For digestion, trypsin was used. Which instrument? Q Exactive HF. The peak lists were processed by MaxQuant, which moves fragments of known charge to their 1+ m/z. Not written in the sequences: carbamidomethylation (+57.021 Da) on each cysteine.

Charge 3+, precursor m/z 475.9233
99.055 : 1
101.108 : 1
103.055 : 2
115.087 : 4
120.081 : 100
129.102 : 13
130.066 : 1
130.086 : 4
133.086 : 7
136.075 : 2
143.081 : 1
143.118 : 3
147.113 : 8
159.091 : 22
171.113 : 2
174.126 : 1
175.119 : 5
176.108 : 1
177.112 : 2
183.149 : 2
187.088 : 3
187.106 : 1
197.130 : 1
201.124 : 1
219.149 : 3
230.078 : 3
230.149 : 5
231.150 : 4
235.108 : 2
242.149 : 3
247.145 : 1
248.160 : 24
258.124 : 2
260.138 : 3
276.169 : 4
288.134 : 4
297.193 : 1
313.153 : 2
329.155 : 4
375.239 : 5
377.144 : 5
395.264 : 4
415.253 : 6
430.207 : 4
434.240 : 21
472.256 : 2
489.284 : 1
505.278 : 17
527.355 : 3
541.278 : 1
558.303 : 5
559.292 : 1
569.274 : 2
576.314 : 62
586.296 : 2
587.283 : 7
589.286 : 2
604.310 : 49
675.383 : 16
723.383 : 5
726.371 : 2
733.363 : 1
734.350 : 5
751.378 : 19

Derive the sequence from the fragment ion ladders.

Given a precursor m/z of 475.9233 and a charge of 3+, the neutral mass equals 1424.748 Da.

y-ion ladder, read starting at the C-terminus, from H2O plus a proton (19.018):
y1 147.113: +128.095 = K
y2 248.160: +101.047 = T
y3 434.240: +186.080 = W
y4 505.278: +71.038 = A
y5 576.314: +71.036 = A
y6 675.383: +99.069 = V
MH+ - last y ion: 750.37 = a gap of unknown composition

Starting from a proton (1.007), the b series reads from the N-terminus:
b2 276.169: +275.162 = a gap (could be F + K, in either order)
b3 375.239: +99.070 = V
b4 489.284: +114.045 = N
b5 604.310: +115.026 = D
b6 751.378: +147.068 = F

Combined: <275.162>VNDFVAAWTK. These steps give only the mass of each gap.

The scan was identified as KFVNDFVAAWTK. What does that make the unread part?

- KF: calculated 275.163, observed 275.162
The peptide's calculated mass is 1424.745 Da.

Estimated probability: 0.99
Marked peaks:
101.108	a1
115.087	int(AA-CO)
120.081	imm F
129.102	y1-H2O
130.086	y1-NH3
143.081	int(AA)
143.118	int(VA-CO)
147.113	y1
159.091	imm W
171.113	int(VA)
219.149	int(FV-CO)
230.078	int(ND)
230.149	y2-H2O
242.149	int(VAA)
247.145	int(FV)
248.160	y2
258.124	int(AW)
260.138	int(WT-CO)
276.169	b2
288.134	int(WT)
375.239	b3
377.144	int(NDF)
430.207	int(AAWT)
434.240	y3
472.256	b4-NH3
489.284	b4
505.278	y4
558.303	y5-H2O
559.292	y5-NH3
576.314	y5
586.296	b5-H2O
587.283	b5-NH3
604.310	b5
675.383	y6
723.383	a6
733.363	b6-H2O
734.350	b6-NH3
751.378	b6